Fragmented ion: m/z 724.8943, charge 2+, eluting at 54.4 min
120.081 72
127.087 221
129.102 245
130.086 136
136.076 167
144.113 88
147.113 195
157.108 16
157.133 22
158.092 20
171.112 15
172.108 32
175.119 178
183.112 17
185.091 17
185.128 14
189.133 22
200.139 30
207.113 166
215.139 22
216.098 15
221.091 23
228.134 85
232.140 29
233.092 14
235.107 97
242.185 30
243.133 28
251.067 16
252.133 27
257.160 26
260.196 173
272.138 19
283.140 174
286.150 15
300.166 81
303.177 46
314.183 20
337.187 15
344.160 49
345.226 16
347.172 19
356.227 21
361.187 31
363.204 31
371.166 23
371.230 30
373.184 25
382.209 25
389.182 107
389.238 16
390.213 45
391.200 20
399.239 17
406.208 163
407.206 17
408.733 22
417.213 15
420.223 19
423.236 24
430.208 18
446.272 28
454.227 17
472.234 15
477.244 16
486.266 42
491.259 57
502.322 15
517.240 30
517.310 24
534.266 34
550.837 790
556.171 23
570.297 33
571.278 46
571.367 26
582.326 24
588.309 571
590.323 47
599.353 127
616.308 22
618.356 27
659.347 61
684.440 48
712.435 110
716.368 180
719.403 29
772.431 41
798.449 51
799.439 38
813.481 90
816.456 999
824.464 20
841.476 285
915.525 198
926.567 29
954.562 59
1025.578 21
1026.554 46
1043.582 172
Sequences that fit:
#1 SFK(+43.01)QVPTTATLGR	probable
Calculated monoisotopic mass: 1447.7783 Da | Mass error: -3.0 ppm | Order not shown by the fragments: S1-F2
Fragment matches: 175.119 [y1 +R], 232.140 [y2 +G], 345.226 [y3 +L], 446.272 [y4 +T], 517.310 [y5 +A], 618.356 [y6 +T], 719.403 [y7 +T], 816.456 [y8 +P], 408.733 [y8^2], 915.525 [y9 +V], 1043.582 [y10 +Q], 235.107 [b2 +SF], 406.208 [b3 +K(+43.01)], 534.266 [b4 +Q], 157.108 [y1-18], 158.092 [y1-17], 798.449 [y8-18], 1025.578 [y10-18], 1026.554 [y10-17], 389.182 [b3-17], 517.240 [b4-17], 616.308 [b5-17], 207.113 [a2], 120.081 [Imm-F]

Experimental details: Protein digestion was performed with trypsin.